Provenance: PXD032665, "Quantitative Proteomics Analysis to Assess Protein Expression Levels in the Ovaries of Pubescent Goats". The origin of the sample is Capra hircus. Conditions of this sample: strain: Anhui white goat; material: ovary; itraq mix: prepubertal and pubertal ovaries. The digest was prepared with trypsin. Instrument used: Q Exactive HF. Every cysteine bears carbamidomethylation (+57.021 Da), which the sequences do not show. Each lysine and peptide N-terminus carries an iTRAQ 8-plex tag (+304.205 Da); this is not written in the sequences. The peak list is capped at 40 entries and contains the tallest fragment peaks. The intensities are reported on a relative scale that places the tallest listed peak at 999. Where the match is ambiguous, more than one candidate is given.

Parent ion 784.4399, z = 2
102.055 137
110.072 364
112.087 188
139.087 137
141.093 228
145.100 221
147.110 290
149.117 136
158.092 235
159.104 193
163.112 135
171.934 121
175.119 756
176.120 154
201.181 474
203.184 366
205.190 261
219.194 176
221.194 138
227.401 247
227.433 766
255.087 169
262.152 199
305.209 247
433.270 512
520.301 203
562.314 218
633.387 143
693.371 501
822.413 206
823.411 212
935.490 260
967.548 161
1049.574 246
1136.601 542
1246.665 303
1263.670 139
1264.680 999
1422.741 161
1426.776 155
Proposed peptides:
1) QSILEGLNFSR [0.99]
Modified residues: only the fixed ones; Mass error: -1.3 ppm; Matched intensity: 33%; Backbone bonds with an ion: 7 of 10; Observed mass: 1566.865 Da
Peak assignments:
102.055  immonium E
112.087  immonium R-NH3
158.092  y1-NH3
175.119  y1
176.120  y1 iso1
262.152  y2
433.270  b1
520.301  b2
633.387  b3
693.371  y6
822.413  y7
823.411  y7 iso1
935.490  y8